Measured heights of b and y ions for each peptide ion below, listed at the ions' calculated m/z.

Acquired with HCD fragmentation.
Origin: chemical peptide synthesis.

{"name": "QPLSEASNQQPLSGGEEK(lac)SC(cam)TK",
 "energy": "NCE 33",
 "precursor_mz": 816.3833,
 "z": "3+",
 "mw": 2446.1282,
 "MZ": [147.113, 226.119, 248.160, 426.235, 505.727, 555.277, 626.314, 713.346, 746.851],
 "int": [87, 19, 100, 26, 30, 32, 22, 20, 23],
 "ion": ["y1", "b2", "y2", "b4", "y8++", "b5", "b6", "b7", "y13++"]}

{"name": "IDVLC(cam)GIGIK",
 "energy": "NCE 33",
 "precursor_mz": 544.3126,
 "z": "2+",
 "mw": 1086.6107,
 "MZ": [147.113, 229.118, 244.166, 260.197, 317.218, 328.187, 430.302, 487.324, 647.354, 658.323, 760.439, 828.428, 859.507, 974.534],
 "int": [25, 15, 4, 8, 5, 7, 2, 6, 14, 2, 13, 3, 11, 100],
 "ion": ["y1", "b2", "y5++", "y2", "y3", "b3", "y4", "y5", "y6", "b6", "y7", "b8", "y8", "y9"]}

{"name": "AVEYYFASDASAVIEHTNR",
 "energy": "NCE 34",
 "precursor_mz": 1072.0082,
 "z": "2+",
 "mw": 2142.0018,
 "MZ": [171.113, 175.119, 289.162, 300.155, 390.210, 463.219, 527.268, 626.282, 656.311, 759.371, 769.395, 773.350, 844.388, 868.464, 877.407, 939.501, 1026.533, 1097.570, 1212.597, 1299.629, 1370.666, 1517.734, 1680.798, 1843.861],
 "int": [77, 36, 9, 85, 22, 38, 55, 11, 31, 5, 35, 9, 7, 24, 6, 25, 42, 68, 45, 89, 100, 80, 28, 7],
 "ion": ["b2", "y1", "y2", "b3", "y3", "b4", "y4", "b5", "y5", "y14++", "y6", "b6", "b7", "y7", "b16++", "y8", "y9", "y10", "y11", "y12", "y13", "y14", "y15", "y16"]}

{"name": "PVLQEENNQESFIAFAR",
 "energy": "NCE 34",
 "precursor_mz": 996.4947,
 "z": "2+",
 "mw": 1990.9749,
 "MZ": [175.119, 197.128, 246.156, 310.213, 393.224, 438.271, 464.262, 567.314, 577.346, 724.414, 811.446, 940.489, 1068.547, 1182.590, 1296.633, 1425.676, 1554.718, 1682.777, 1795.861],
 "int": [45, 100, 21, 33, 21, 19, 48, 12, 18, 14, 39, 35, 24, 39, 47, 53, 43, 25, 18],
 "ion": ["y1", "b2", "y2", "b3", "y3", "b4", "y4", "b5", "y5", "y6", "y7", "y8", "y9", "y10", "y11", "y12", "y13", "y14", "y15"]}

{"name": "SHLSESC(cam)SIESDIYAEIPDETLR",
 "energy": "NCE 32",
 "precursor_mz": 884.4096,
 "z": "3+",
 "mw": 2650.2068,
 "MZ": [175.119, 213.111, 225.098, 288.203, 321.148, 338.182, 365.690, 389.251, 422.232, 425.214, 444.679, 518.293, 554.257, 565.743, 609.259, 633.320, 641.289, 660.346, 666.772, 723.314, 730.373, 801.320, 840.365, 843.457, 888.352, 904.886, 961.428, 972.500, 1001.436, 1043.537, 1130.478, 1206.600, 1217.510, 1332.537, 1434.711, 1445.621, 1608.685, 1650.786, 1679.722],
 "int": [25, 1, 11, 1, 1, 7, 8, 8, 2, 2, 1, 18, 5, 8, 3, 7, 3, 2, 11, 12, 100, 6, 3, 26, 7, 2, 1, 35, 10, 29, 8, 32, 1, 31, 3, 13, 4, 1, 1],
 "ion": ["y1", "b4++", "b2", "y2", "b6++", "b3", "y6++", "y3", "y7++", "b4", "b8++", "y4", "b5", "b10++", "b11++", "y5", "b6", "y11++", "b12++", "b13++", "y6", "b7", "b15++", "y7", "b8", "b16++", "b17++", "y8", "b9", "y9", "b10", "y10", "b11", "b12", "y12", "b13", "b14", "y14", "b15"]}

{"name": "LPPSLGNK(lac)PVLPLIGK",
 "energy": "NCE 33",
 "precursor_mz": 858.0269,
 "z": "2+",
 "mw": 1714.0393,
 "MZ": [147.113, 204.134, 211.144, 308.197, 317.218, 395.229, 430.302, 440.250, 508.313, 527.355, 538.311, 640.439, 679.377, 752.958, 801.485, 836.560, 879.493, 1036.677, 1075.615, 1150.719, 1188.699, 1207.741, 1285.751, 1320.825, 1398.836, 1407.857, 1504.910],
 "int": [19, 53, 82, 4, 43, 20, 7, 6, 11, 100, 11, 18, 5, 7, 79, 54, 22, 10, 58, 6, 22, 18, 12, 5, 11, 7, 50],
 "ion": ["y1", "y2", "b2", "b3", "y3", "b4", "y4", "b8++", "b5", "y5", "b10++", "y6", "b7", "y14++", "y15++", "y8", "b8", "y9", "b10", "y10", "b11", "y11", "b12", "y12", "b13", "y13", "y14"]}